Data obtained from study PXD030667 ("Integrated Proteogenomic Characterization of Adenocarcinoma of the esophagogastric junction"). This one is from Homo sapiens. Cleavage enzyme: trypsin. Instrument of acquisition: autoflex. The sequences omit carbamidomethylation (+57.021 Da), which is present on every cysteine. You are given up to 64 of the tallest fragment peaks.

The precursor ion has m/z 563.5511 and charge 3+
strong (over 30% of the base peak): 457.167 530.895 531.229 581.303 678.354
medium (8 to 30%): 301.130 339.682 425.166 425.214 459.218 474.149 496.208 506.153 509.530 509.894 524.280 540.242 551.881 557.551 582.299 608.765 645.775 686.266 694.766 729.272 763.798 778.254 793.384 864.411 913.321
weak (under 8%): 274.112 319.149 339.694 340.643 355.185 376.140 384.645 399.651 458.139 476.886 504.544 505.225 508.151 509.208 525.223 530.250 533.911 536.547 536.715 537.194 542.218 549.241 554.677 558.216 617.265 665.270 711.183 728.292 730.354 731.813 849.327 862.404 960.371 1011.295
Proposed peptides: {"YHGHSM[+15.9949]S[+79.9663]DPGVSYR": "moderate", "YHGHS[+79.9663]M[+15.9949]SDPGVSYR": "very low"}
Peaks accounted for, assuming the first: 425.214 = y3, 524.280 = y4, 581.303 = y5, 678.354 = y6, 339.682 = y6++, 793.384 = y7, 960.371 = y8, 694.766 = y12++, 301.130 = b2, 729.272 = b6, 1011.295 = b8, 506.153 = b8++, 554.677 = b9++, 862.404 = y8-H3PO4, 505.225 = y9-H3PO4++, 617.265 = y11-H3PO4++, 645.775 = y12-H3PO4++, 686.266 = y12-NH3++, 399.651 = b7-H3PO4++, 913.321 = b8-H3PO4, 457.167 = b8-H3PO4++, 530.895 = p-H3PO4+++, 542.218 = p-CH4SO+++, 557.551 = p-H2O+++, 531.229 = p-H3PO4+++ isotope